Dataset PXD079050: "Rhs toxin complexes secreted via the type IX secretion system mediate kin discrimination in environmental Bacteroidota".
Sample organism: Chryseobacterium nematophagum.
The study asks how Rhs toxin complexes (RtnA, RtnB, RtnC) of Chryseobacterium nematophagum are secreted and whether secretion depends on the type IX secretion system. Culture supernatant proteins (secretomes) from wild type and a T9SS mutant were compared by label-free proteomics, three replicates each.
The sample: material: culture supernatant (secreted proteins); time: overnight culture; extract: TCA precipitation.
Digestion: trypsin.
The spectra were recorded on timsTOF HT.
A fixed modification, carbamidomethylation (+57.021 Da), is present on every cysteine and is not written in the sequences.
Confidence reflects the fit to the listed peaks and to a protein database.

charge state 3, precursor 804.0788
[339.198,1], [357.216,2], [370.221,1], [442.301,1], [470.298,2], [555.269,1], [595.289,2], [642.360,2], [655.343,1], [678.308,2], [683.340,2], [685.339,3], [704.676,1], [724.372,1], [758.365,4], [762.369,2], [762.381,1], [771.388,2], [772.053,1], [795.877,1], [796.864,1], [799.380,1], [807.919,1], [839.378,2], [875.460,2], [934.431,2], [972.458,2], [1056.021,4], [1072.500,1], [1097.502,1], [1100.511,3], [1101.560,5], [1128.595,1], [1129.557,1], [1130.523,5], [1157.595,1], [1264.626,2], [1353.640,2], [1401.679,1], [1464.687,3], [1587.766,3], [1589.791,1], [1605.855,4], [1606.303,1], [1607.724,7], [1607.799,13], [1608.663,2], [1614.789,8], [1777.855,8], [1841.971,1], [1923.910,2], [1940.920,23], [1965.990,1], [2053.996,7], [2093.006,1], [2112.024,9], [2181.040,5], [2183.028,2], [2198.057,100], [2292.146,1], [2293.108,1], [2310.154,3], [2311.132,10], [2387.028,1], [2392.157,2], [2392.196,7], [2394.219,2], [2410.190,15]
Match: VLSGIYYVNHYPELSENEKR - 99%
Elemental formula: C109H164N28O34 | Monoisotopic mass: 2409.1965 Da | Mass error: +7.5 ppm | Share of listed intensity explained: 62% | Backbone bonds with an ion: 13 of 19 | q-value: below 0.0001 | Protein: WG repeat-containing protein (D1632_12980, A0A3M7L704) | Protein positions: 217-236 | Organism: Chryseobacterium nematophagum | Stretches of unproven order: P12-E13, S15-R20
Explained peaks:
  339.198 b4-18
  357.216 b4
  442.301 a5
  470.298 b5
  655.343 b11(2+)
  758.365 y12(2+)
  762.369 y6
  799.380 y13-17(2+)
  875.460 y7
  1056.021 y17(2+)
  1101.560 y9
  1128.595 b10-18
  1129.557 b10-17
  1264.626 y10
  1401.679 y11
  1614.789 y13
  1777.855 y14
  1923.910 y15-17
  1940.920 y15
  2053.996 y16
  2093.006 y17-18
  2181.040 y18-17
  2198.057 y18
  2293.108 y19-18
  2311.132 y19